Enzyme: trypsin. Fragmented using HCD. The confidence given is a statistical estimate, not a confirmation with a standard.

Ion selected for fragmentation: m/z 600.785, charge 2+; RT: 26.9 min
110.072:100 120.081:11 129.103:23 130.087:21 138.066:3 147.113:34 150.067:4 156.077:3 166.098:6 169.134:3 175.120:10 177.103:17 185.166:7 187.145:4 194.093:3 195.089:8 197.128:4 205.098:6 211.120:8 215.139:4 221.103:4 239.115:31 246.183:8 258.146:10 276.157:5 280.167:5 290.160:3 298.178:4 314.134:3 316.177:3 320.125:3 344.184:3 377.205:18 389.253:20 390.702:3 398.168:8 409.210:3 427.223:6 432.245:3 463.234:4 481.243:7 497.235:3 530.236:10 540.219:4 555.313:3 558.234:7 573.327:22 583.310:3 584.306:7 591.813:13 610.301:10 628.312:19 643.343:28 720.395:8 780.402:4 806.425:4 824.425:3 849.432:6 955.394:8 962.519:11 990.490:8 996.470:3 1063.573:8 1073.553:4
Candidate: GFDTHPNGEVK (0.99)
Modifications: none; Formula: C52H77N15O18; Theoretical neutral mass: 1199.5571 Da; Intensity explained: 55%; Bonds covered: 7 of 10; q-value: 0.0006; Peptide ends: one end was not made by the enzyme; Order taken from the database: G1-F2, P6-N7, G8-E9
Annotated peaks: 147.113 = y1; 246.183 = y2; 432.245 = y4; 643.343 = y6; 780.402 = y7; 390.702 = y7(2+); 996.470 = y9; 205.098 = b2; 320.125 = b3; 558.234 = b5; 955.394 = b9; 129.103 = y1-18; 130.087 = y1-17; 540.219 = b5-18; 177.103 = a2; 530.236 = a5; 211.120 = TH-28 internal; 221.103 = TH-18 internal; 239.115 = TH internal; 398.168 = PNGE internal; 497.235 = PNGEV internal; 110.072 = imm H; 120.081 = imm F